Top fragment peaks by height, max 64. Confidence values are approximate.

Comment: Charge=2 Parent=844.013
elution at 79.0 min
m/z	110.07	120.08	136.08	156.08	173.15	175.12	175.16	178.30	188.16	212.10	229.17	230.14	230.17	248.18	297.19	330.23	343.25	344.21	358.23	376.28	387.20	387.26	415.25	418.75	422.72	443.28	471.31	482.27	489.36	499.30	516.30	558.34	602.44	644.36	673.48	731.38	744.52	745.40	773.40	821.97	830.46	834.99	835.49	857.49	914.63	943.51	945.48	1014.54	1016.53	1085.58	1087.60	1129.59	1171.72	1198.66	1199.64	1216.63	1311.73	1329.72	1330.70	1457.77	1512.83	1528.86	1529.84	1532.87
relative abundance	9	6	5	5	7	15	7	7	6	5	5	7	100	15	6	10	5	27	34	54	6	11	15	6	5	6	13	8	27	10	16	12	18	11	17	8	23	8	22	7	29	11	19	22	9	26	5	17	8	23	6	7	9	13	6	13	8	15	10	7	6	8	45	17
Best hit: (+229.16)-NATQEAVAALLK(+229.16) (very strong, 99%)
PTMs: a TMT 6/10/11-plex tag on the N-terminus and a TMT 6/10/11-plex tag on K12
Calculated mass: 1686.0082 Da
Bonds covered: 10 of 11
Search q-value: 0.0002
From protein: Multiple PDZ domain protein (MPDZ, O75970)
Position in protein: 1782-1793
Species: Homo sapiens
Measured neutral mass: 1686.011 Da
Order taken from the database: A6-V7
Labelled peaks: 230.17 intact tag, 344.21 b(1), 376.28 y(1), 387.26 a(2), 415.25 b(2), 489.36 y(2), 516.30 b(3), 602.44 y(3), 644.36 b(4), 673.48 y(4), 744.52 y(5), 773.40 b(5), 914.63 y(7), 943.51 b(7), 1014.54 b(8), 1085.58 b(9), 1171.72 y(9), 1198.66 b(10)

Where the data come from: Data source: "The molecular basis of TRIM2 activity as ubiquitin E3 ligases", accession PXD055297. Species in the dataset: Homo sapiens and Mus musculus. The sample: method: TMT isobaric labelling, high pH reversed-phase fractionation, nanoLC-MS/MS DDA; fraction: fraction 3. Digestion enzyme: trypsin. MS2 fragmentation method: HCD.